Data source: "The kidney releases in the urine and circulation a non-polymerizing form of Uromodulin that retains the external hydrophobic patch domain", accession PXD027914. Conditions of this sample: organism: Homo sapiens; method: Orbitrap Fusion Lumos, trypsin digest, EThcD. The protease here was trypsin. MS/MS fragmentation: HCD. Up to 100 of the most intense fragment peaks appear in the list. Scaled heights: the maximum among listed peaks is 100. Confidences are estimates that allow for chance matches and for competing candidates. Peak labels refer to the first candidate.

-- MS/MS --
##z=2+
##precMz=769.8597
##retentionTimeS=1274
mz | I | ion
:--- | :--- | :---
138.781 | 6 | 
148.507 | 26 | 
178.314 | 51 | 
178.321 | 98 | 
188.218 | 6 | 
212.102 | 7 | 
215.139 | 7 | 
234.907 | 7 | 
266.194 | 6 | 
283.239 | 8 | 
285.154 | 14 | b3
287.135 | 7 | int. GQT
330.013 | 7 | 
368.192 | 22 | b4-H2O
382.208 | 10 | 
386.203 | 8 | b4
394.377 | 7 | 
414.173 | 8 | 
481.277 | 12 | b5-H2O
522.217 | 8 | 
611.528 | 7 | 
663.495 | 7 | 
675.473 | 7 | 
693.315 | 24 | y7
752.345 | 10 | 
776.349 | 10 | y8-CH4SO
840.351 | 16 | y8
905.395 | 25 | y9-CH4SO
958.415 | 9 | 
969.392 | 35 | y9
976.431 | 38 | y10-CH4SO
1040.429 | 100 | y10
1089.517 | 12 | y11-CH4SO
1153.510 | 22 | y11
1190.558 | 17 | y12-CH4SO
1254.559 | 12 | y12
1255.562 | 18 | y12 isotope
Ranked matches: {"VGQTIAEM[+15.9949]GSTGTDR": 0.90}
Modified residues: oxidation on M8
Molecular formula: C60H103N19O26S
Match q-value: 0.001
Residues whose order the peaks leave open: V1-Q3, G9-R15